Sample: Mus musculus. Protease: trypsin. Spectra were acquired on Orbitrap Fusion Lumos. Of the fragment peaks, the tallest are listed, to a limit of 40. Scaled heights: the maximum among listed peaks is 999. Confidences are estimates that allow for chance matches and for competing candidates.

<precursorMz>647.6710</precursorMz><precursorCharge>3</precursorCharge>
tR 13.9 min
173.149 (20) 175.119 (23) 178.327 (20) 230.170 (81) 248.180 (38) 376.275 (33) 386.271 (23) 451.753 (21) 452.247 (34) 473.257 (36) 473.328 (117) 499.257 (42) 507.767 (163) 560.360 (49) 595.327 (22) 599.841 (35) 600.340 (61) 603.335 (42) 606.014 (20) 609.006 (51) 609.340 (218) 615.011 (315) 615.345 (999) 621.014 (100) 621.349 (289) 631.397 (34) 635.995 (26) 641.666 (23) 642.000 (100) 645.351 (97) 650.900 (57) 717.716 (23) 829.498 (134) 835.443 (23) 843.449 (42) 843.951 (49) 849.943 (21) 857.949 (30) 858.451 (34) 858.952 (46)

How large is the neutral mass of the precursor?
Neutral mass = 3 × (m/z − 1.00728) = 1939.991 Da.

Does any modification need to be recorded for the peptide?
Yes, this peptide carries a TMT 6/10/11-plex tag on the N-terminus, phosphorylation on S8 and a TMT 6/10/11-plex tag on K14.

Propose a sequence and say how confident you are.
(tmt)-RGSDGSRS(ph)PTASPK(tmt)
Reliability: 0.98

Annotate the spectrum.
intact tag at 230.170, y1+ at 376.275, b1+ at 386.271, b7++ at 473.257, y2+ at 473.328, b8-H3PO4++ at 507.767, y3+ at 560.360, y10-H3PO4++ at 599.841, precursor-H3PO4+++ at 615.011, y4+ at 631.397, precursor-H2O+++ at 641.666, precursor-NH3+++ at 642.000, b4+ at 645.351, y6+ at 829.498

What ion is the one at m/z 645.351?
The ion at m/z 645.351 is b4+, corresponding to the first 4 residues (RGSD), charge 1+.

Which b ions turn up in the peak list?
b1, b4 and b7.

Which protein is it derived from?
E3 ubiquitin-protein ligase PDZRN3 (Pdzrn3, Q69ZS0), residues 838 to 851.

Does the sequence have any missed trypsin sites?
2 altogether: after R1 and R7.